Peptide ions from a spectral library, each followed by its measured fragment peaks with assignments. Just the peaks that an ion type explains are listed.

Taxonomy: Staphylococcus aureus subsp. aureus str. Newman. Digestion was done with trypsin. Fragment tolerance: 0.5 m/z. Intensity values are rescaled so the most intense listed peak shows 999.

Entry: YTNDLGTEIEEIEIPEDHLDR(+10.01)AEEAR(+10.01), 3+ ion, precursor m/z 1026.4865
#1 [1236.4, 999] (y21(2+))
#2 [729.4, 450] (y12(2+))
#3 [1092.9, 315] (y18(2+))
#4 [1227.4, 203] (y21-H2O(2+))
#5 [1292.9, 193] (y22(2+))
#6 [1207.9, 192] (y20(2+))
#7 [850.7, 188] (y14(2+) or b15-H2O(2+))
#8 [1350.5, 158] (y23(2+))
#9 [1157.4, 145] (y19(2+))
#10 [786.1, 125] (y13(2+))
#11 [907.2, 84] (y15(2+))
#12 [1148.5, 83] (y19-NH3(2+) or y19-H2O(2+))
#13 [971.7, 77] (y16(2+))
#14 [559.1, 66] (y9(2+))
#15 [1036.1, 44] (y17(2+))
#16 [1116.8, 43] (y9)
#17 [1411.8, 37] (b24(2+))
Estimated probability: 99%